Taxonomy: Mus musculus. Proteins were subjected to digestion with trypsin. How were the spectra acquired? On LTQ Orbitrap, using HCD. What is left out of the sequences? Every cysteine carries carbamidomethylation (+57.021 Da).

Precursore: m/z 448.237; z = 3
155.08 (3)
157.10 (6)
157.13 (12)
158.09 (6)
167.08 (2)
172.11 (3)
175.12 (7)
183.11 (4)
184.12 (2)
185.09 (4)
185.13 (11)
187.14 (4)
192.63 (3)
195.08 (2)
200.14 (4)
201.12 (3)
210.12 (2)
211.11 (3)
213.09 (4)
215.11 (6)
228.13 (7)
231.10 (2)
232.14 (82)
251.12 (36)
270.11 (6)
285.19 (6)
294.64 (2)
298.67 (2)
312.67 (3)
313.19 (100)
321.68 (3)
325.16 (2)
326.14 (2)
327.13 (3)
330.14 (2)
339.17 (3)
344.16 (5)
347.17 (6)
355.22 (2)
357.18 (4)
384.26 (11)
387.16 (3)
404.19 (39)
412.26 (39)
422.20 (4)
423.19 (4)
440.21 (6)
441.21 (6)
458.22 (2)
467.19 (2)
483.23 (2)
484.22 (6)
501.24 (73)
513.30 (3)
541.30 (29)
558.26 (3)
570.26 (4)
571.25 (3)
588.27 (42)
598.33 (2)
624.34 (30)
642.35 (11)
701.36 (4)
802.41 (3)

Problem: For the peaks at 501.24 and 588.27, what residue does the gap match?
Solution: The gap is 87.03, which matches serine (S), residue mass 87.03.

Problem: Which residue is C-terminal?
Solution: Arginine (R)

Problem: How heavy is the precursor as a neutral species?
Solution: Neutral mass: 1341.689 Da; formula: (m/z − 1.00728) × 3.

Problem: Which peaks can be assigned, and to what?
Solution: 175.12 is y1; 232.14 is y2; 347.17 is y3; 404.19 is y4; 501.24 is y5; 251.12 is y5^2+; 588.27 is y6; 294.64 is y6^2+; 701.36 is y7; 802.41 is y8; 185.13 is b2; 313.19 is b3; 412.26 is b4; 541.30 is b5; 642.35 is b6; 158.09 is y1-NH3; 215.11 is y2-NH3; 387.16 is y4-NH3; 483.23 is y5-H2O; 484.22 is y5-NH3; 570.26 is y6-H2O; 571.25 is y6-NH3; 624.34 is b6-H2O; 157.13 is a2; 285.19 is a3; 384.26 is a4; 513.30 is a5; 155.08 is internal PG; 157.10 is internal SP-CO; 167.08 is internal SP-H2O; 183.11 is internal IS-H2O; 185.09 is internal SP; 200.14 is internal VQ-CO; 201.12 is internal IS; 213.09 is internal ET-H2O; 228.13 is internal VQ; 231.10 is internal ET; 270.11 is internal PGD; 327.13 is internal PGDG; 458.22 is internal QVET

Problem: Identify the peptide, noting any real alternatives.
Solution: [+28.0313]-GVQVETISPGDGR (confidence 90%)

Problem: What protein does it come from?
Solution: Peptidyl-prolyl cis-trans isomerase FKBP1A (Fkbp1a, P26883), residues 2 to 14.

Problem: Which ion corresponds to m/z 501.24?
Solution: The identity of the m/z 501.24 peak is y5: the last 5 residues (PGDGR), charge 1+.

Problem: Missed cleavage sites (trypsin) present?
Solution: None were missed.

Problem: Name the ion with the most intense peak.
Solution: That peak, m/z 313.19, is b3: the first 3 residues (GVQ), charge 1+.